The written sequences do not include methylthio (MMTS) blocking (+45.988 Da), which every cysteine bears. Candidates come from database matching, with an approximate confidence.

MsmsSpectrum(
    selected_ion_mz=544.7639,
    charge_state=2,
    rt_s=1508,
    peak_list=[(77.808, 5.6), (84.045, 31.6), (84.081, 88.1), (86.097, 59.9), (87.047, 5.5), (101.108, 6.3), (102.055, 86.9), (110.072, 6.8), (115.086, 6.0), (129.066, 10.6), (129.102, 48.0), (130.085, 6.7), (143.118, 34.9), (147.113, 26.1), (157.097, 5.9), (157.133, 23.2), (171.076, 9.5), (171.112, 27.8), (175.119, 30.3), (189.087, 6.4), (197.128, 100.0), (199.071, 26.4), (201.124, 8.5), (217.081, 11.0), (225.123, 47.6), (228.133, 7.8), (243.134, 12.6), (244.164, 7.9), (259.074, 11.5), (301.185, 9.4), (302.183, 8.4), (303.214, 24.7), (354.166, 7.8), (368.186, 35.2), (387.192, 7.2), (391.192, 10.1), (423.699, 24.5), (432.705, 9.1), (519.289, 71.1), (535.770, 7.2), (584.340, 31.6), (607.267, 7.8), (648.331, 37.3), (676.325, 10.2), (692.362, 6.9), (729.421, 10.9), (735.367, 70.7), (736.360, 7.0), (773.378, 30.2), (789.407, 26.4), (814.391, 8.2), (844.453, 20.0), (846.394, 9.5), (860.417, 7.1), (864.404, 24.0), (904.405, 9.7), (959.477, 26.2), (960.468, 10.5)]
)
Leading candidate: [Gln->pyro-Glu]-QIESESERK
Confidence: 99%
Modifications: cyclisation to pyroglutamate on the N-terminus; Formula: C44H73N13O19; Theoretical neutral mass: 1087.5146 Da; Precursor mass error: -1.2 ppm; Explained intensity: 68%; Bonds covered: 6 of 8; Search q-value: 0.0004; Protein match: Mitogen-activated protein kinase kinase kinase 7 (MAP3K7, O43318); Species: Homo sapiens; Observed mass: 1087.513 Da
Ion assignments:
147.113,y1
303.214,y2
519.289,y4
648.331,y5
735.367,y6
368.186,y6^2
864.404,y7
432.705,y7^2
225.123,b2
354.166,b3
129.102,y1-H2O
130.085,y1-NH3
846.394,y7-H2O
423.699,y7-H2O^2
959.477,y8-H2O
960.468,y8-NH3
84.045,a1
197.128,a2
189.087,internal ES-CO
199.071,internal ES-H2O
217.081,internal ES
243.134,internal IE
84.081,immonium K-NH3
86.097,immonium L/I
101.108,immonium K
102.055,immonium E

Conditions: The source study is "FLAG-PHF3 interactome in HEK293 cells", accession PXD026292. In terms of species, the sample is from Homo sapiens. Conditions of this sample: strain: HEK293T; material: cells (anti-FLAG immunoprecipitate); time: 48 h after transfection; extract: glycine eluate, trypsin digest. The enzyme used for digestion was trypsin. These are HCD spectra acquired on Q Exactive.